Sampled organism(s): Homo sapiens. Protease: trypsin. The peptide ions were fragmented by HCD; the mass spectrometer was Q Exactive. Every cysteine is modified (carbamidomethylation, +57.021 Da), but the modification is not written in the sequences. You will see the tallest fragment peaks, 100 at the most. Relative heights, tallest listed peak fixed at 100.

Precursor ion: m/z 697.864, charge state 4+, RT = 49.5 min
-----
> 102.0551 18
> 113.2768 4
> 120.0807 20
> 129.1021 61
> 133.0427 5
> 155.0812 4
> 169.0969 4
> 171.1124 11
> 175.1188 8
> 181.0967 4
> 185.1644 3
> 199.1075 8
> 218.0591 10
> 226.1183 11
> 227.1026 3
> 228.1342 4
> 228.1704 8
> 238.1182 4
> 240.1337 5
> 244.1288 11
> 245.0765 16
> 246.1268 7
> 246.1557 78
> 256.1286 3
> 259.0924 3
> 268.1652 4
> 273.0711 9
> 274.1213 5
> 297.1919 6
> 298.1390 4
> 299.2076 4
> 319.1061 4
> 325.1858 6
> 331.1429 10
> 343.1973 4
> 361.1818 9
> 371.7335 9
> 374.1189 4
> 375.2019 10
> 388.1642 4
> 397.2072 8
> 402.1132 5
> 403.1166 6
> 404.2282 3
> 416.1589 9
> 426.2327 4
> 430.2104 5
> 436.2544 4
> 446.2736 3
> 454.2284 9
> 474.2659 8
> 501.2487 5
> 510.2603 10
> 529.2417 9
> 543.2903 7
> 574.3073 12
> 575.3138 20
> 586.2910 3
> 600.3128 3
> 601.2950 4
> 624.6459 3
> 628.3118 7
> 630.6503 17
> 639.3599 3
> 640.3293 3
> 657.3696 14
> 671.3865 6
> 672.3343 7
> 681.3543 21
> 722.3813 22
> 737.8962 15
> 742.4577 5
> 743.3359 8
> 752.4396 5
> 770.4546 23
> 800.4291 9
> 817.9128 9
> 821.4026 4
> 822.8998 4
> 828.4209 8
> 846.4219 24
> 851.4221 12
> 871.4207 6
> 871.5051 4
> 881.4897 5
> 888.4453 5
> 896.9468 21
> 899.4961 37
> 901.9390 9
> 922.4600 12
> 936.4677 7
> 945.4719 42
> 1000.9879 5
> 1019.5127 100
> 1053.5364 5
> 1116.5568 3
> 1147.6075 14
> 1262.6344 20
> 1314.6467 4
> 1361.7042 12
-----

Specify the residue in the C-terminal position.
R (arginine).

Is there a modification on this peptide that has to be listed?
No.

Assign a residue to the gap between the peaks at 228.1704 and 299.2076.
Delta = 71.0372; match: alanine (A) (residue mass 71.0371).

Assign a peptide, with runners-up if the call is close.
VKAFGPGLEPTGCIVDKPAEFTIDAR
Reliability: 99%
Not ruled out: nothing close

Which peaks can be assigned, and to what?
102.06 -> E immonium, 120.08 -> F immonium, 133.04 -> C(cam) immonium, 155.08 -> GP internal, 169.10 -> PA internal, 171.11 -> GL internal, 175.12 -> y1, 181.10 -> y3²⁺, 199.11 -> PT internal, 218.06 -> GC internal, 227.10 -> EP internal, 228.17 -> b2, 238.12 -> PTG-H2O internal, 244.13 -> DK internal, 246.13 -> CI-CO internal, 246.16 -> y2, 256.13 -> PTG internal, 268.17 -> PGL internal, 274.12 -> CI internal, 297.19 -> KPA internal, 298.14 -> PAE internal, 299.21 -> b3, 319.11 -> TGC internal, 325.19 -> GPGL internal, 331.14 -> GCI internal, 343.20 -> VDK internal, 361.18 -> y3, 397.21 -> PGLE internal, 404.23 -> KAFG internal, 416.16 -> PTGC internal, 426.23 -> KPAE internal, 430.21 -> GCIV internal, 446.27 -> b4, 474.27 -> y4, 510.26 -> y9²⁺, 529.24 -> PTGCI internal, 574.31 -> y10²⁺, 575.31 -> y5, 628.31 -> PTGCIV internal, 630.65 -> y17³⁺, 639.36 -> b7-H2O, 657.37 -> b7, 681.35 -> y12²⁺, 722.38 -> y6, 737.90 -> y13²⁺, 742.46 -> a8, 752.44 -> b8-H2O, 770.45 -> b8, 817.91 -> y14²⁺, 846.42 -> y15²⁺, 851.42 -> y7, 871.51 -> a9, 881.49 -> b9-H2O, 896.95 -> y16²⁺, 899.50 -> b9, 922.46 -> y8, 936.47 -> y17-H2O²⁺, 945.47 -> y17²⁺, 1000.99 -> y18-H2O²⁺, 1019.51 -> y9, 1147.61 -> y10, 1262.63 -> y11, 1314.65 -> b13, 1361.70 -> y12